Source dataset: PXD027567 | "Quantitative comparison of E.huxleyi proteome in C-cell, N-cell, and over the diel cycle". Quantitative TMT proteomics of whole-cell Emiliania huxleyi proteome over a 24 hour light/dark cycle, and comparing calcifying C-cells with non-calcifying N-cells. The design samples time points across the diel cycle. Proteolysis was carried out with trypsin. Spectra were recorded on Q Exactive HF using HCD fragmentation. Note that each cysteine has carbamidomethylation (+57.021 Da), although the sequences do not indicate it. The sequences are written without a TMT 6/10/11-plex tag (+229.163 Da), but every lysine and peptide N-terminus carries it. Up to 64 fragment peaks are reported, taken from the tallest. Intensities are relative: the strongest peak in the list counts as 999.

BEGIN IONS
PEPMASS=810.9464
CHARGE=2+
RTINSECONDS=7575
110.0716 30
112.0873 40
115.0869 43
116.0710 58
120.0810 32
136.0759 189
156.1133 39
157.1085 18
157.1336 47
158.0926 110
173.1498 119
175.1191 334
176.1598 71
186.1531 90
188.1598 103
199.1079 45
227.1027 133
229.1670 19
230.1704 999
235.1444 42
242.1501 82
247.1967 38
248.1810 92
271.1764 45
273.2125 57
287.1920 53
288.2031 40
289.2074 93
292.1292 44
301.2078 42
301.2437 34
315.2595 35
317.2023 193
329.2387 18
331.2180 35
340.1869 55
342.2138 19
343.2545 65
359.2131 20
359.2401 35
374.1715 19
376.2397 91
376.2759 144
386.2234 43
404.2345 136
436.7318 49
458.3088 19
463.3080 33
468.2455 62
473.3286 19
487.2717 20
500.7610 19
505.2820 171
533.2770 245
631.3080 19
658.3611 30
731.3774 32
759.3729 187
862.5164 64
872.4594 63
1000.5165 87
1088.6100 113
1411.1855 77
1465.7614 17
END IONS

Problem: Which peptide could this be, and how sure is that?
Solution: SSEPEIQYVALR
Estimated probability: 99%

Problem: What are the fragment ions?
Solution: 112.09 [R-NH3 immonium], 136.08 [Y immonium], 157.11 [y1-H2O], 158.09 [y1-NH3], 175.12 [y1], 199.11 [internal EP-CO], 227.10 [internal EP], 230.17 [tag ion], 242.15 [internal IQ], 271.18 [y2-NH3], 288.20 [y2], 289.21 [a1], 292.13 [internal QY], 317.20 [b1], 340.19 [internal PEI], 342.21 [y3-NH3], 359.24 [y3], 376.24 [a2], 386.22 [b2-H2O], 404.23 [b2], 458.31 [y4], 468.25 [internal PEIQ], 505.28 [a3], 533.28 [b3], 631.31 [internal PEIQY], 731.38 [a5], 759.37 [b5], 862.52 [y7], 872.46 [b6], 1000.52 [b7], 1088.61 [y9]

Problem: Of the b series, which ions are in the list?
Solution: b1, b2, b3, b5, b6 and b7.

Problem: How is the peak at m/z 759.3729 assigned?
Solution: m/z 759.3729 is due to b5, that is, the first 5 residues (SSEPE), charge 1+.